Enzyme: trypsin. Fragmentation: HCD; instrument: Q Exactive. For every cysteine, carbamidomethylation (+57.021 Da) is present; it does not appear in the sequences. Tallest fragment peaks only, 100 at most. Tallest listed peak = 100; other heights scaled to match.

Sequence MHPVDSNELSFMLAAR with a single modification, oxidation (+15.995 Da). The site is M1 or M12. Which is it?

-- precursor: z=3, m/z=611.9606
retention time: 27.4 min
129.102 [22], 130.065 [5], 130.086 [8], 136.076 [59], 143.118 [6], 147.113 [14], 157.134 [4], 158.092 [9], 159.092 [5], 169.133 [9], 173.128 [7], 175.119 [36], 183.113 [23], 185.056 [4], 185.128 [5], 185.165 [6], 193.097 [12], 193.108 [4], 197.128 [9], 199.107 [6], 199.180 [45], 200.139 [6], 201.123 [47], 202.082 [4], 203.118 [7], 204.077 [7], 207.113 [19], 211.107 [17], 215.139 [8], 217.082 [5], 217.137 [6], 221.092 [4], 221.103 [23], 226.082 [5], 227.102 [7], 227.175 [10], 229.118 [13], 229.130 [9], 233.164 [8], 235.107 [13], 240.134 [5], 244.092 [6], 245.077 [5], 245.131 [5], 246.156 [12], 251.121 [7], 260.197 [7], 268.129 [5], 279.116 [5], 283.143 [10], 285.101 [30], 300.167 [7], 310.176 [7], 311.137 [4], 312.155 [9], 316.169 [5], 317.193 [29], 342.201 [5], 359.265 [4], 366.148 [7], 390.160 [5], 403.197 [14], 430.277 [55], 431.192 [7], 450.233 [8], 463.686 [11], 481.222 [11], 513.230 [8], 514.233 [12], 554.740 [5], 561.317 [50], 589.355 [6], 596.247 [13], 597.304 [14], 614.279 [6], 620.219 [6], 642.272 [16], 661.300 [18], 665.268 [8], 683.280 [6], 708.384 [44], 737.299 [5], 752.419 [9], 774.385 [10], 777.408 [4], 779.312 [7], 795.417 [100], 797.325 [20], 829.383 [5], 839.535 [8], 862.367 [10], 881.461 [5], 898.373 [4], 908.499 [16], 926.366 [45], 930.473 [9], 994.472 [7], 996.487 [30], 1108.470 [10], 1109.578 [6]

The ion evidence from y5 at 561.317, y7 at 795.417 and b8 at 926.366 matches a modified M1 and not a modification on M12. The site turns out to be M1: M[Oxidation]HPVDSNELSFMLAAR.

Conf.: near certain
Fragment assignments:
- y7, 795.417
- y4, 430.277
- y5, 561.317
- int LS, 201.123
- b8, 926.366
- y6, 708.384
- y1, 175.119
- b2, 285.101
- y3, 317.193
- b2-CH4SO, 221.103
- int LS-H2O, 183.113
- b7, 797.325
- int SF-CO, 207.113
- y8, 908.499
- int PVDSNE, 642.272
- b5, 596.247
- int SF, 235.107
- y2, 246.156
- b8²⁺, 463.686
- b4, 481.222
- b8-CH4SO, 862.367
- b10-H2O, 1108.470
- y2-NH3, 229.130
- int PV-CO, 169.133
- int PV, 197.128
- int PVD, 312.155
- y1-NH3, 158.092
- int PVDSN, 513.230
- b6-H2O, 665.268
- int SFM, 366.148
- y3-NH3, 300.167
- b7-H2O, 779.312
- int FM-CO, 251.121
- int LS-CO, 173.128
- b6, 683.280
- int NE, 244.092
- int ML-CO, 217.137
- int LA, 185.128
- int NE-H2O, 226.082
- b10-H2O²⁺, 554.740
- b7-H2O²⁺, 390.160
- int MLA, 316.169
- int FM, 279.116
- int ML, 245.131
- y7-H2O, 777.408
- a8, 898.373
- int SN, 202.082
- int LA-CO, 157.134